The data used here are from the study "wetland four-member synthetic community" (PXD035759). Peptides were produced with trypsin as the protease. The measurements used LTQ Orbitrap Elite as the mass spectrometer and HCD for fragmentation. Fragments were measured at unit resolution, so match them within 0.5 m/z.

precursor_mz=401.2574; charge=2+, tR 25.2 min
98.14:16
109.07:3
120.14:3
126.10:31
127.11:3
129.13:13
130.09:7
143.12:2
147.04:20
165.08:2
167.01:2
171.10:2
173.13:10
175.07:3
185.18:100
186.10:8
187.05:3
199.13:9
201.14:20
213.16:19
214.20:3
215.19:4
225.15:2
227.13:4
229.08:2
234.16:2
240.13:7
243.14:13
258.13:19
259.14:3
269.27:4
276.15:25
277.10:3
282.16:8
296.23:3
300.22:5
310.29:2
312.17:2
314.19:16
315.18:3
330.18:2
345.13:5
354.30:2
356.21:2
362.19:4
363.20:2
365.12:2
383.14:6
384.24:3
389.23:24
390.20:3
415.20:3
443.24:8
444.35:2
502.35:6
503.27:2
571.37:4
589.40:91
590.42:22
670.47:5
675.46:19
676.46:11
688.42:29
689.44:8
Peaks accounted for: y1 (147.04), y2 (276.15), y3 (389.23), y4 (502.35), y5 (589.40), y6 (688.42), b2 (213.16), b3 (300.22), y1-18 (129.13), y2-18 (258.13), y5-18 (571.37), y6-18 (670.47), b3-18 (282.16), a2 (185.18), y3+i (390.20), y4+i (503.27), y5+i (590.42), y6+i (689.44)
Leading candidate: LVSLLEK
Reliability: 99%
Precursor error: -0.6 ppm | Explained intensity: 60% | Backbone bonds with an ion: 6 of 6 | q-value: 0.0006 | Observed mass: 800.500 Da